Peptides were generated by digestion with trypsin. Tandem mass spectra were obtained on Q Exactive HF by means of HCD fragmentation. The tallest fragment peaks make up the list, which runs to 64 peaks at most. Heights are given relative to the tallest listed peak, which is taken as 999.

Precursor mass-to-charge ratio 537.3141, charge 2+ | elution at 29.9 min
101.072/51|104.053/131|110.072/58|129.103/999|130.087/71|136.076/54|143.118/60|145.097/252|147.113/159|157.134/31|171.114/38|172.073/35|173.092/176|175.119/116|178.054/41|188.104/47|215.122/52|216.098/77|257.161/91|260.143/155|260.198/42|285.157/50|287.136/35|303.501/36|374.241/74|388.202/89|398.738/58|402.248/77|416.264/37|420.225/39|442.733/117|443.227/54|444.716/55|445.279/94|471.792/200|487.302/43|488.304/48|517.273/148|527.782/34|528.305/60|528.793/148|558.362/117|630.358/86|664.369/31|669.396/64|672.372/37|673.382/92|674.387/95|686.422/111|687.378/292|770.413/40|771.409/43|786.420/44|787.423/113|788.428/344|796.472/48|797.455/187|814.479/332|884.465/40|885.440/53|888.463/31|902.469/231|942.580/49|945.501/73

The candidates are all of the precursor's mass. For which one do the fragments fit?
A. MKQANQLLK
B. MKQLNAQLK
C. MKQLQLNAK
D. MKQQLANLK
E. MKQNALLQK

D, that is, MKQQLANLK.

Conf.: 0.99
Interpreted peaks:
m/z 101.072: imm(Q)
m/z 104.053: imm(M)
m/z 129.103: y1-H2O
m/z 130.087: y1-NH3
m/z 147.113: y1
m/z 260.143: b2
m/z 260.198: y2
m/z 374.241: y3
m/z 388.202: b3
m/z 445.279: y4
m/z 471.792: y8^2+
m/z 528.305: prec-H2O^2+
m/z 528.793: prec-NH3^2+
m/z 558.362: y5
m/z 669.396: y6-NH3
m/z 686.422: y6
m/z 797.455: y7-NH3
m/z 814.479: y7
m/z 942.580: y8